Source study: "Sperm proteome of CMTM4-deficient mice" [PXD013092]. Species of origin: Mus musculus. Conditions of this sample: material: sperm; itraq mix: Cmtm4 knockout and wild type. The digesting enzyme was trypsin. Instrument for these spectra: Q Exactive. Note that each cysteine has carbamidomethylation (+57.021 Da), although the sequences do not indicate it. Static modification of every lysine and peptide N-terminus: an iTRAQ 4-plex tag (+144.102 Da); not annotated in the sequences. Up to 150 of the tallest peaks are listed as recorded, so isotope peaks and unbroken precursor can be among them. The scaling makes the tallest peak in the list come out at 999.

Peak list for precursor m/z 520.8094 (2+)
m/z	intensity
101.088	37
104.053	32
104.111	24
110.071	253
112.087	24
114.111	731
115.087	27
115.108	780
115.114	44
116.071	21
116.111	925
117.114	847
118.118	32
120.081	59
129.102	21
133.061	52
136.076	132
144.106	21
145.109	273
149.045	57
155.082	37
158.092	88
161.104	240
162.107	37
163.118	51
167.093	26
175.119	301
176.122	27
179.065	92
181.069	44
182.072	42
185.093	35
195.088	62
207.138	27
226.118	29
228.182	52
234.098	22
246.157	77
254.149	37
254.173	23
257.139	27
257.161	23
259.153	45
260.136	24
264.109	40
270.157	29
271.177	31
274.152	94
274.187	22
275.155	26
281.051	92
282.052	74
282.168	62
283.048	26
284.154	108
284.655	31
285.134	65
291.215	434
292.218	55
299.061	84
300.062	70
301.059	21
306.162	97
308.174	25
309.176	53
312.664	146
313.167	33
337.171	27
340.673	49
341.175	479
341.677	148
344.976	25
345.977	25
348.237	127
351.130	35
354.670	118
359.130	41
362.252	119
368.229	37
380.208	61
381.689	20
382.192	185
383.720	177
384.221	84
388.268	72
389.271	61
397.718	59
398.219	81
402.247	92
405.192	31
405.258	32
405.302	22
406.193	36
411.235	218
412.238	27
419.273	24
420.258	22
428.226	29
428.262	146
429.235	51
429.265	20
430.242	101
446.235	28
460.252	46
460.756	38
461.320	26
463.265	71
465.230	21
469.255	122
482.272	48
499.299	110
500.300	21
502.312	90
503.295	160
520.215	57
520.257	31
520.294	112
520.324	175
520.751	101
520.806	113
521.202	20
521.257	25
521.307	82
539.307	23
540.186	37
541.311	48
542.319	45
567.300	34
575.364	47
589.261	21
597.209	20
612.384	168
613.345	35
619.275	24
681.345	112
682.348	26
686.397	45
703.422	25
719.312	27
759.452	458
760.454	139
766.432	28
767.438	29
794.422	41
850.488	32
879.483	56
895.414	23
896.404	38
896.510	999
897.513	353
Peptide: HFLAPGVR - very strong, 99%
Modifications: only the fixed ones
Formula: C46[13C]3H77N14[15N]O10
Calculated monoisotopic mass: 1039.6049 Da
Error: -0.6 ppm
Explained intensity: 42%
Backbone bonds with an ion: 6 of 7
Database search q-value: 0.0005
Measured neutral mass: 1039.604 Da
Residues the ladder does not order: P5-G6
Marked peaks:
Imm-H	110.071
Imm-R-17	112.087
reporter	114.111
reporter	115.108
reporter	115.114
reporter	116.111
reporter	117.114
reporter+i	118.118
Imm-F	120.081
whole tag	145.109
y1-17	158.092
y1	175.119
y1+i	176.122
int. APG	226.118
int. PGV	254.149
a1	254.173
y2-17	257.161
y2	274.187
b1	282.168
y4-17	411.235
y4-17+i	412.238
y4	428.262
b2	429.235
y4+i	429.265
y5-17	482.272
y5	499.299
y5+i	500.300
parent(2+)	520.806
parent(2+)+i	521.307
y6	612.384
y7	759.452
y7+i	760.454
b6	767.438